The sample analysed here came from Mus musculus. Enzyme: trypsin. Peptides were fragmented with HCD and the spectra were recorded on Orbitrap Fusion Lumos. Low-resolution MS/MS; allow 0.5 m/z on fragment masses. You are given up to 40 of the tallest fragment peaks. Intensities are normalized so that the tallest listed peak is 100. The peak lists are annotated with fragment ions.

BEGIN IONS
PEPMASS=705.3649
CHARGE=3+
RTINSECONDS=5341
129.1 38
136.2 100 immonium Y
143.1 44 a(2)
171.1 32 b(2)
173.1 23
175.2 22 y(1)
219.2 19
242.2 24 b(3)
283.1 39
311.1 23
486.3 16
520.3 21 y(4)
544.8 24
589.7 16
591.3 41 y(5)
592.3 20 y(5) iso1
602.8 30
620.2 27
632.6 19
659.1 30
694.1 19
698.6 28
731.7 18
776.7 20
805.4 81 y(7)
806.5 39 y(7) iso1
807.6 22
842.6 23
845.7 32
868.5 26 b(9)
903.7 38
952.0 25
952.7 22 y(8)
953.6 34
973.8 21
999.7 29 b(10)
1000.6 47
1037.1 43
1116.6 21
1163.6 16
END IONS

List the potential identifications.
GIAVDKNGLMYFVDATMIR
Posterior probability: 0.99